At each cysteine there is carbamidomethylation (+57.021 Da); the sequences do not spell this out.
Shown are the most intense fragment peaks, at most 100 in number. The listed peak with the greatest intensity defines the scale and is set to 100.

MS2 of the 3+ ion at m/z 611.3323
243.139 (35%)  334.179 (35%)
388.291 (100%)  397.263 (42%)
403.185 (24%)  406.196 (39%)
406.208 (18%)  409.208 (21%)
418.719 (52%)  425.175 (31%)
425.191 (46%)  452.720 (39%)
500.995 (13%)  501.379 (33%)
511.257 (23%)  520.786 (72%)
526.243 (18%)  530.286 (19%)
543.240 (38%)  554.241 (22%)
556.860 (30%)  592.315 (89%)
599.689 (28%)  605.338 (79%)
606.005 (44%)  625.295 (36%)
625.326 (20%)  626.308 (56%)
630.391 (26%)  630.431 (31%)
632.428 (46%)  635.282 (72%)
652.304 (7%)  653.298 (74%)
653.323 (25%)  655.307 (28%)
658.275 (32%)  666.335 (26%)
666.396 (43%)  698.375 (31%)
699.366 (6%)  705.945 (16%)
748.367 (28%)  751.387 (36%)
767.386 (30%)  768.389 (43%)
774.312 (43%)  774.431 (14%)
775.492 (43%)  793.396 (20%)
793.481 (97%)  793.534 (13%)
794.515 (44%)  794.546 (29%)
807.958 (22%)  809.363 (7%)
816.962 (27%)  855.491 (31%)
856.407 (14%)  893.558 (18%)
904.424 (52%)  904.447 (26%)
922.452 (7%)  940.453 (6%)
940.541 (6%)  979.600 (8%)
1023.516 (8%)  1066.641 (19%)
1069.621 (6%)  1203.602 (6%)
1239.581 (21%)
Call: EGTHEVISSVYELLKK (0.90)
Modified residues: none
Molecular formula: C82H134N20O27
Theoretical neutral mass: 1830.9727 Da
Neutral mass: 1830.975 Da
Order not fixed by the main ion series: E1-H4, E5-V6, L14-K16
Assignments:
y3: 388.291
b4: 425.175
y4: 501.379
b10-H2O++: 511.257
precursor-H2O+++: 605.338
a6: 625.295
y5: 630.431
b6-H2O: 635.282
b6: 653.298
b7-H2O: 748.367
y6: 793.481
b9: 940.453
y8: 979.600
y9: 1066.641

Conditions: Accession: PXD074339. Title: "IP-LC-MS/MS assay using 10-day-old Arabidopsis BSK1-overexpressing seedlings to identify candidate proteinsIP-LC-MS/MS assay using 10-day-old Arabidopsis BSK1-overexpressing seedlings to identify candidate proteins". The biological material was derived from Arabidopsis thaliana. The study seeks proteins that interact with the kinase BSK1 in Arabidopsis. Seedling proteins extracted in sucrose/Tris buffer, anti-GFP magnetic bead immunoprecipitation, DTT reduction, iodoacetamide alkylation, trypsin digestion; Easy-nLC 1200 coupled to timsTOF Pro LC-MS/MS. Recorded for this sample: material: seedlings; time: 10 days; extract: anti-GFP immunoprecipitation. Proteins were cut into peptides with trypsin. Spectra were recorded on timsTOF Pro using CID fragmentation.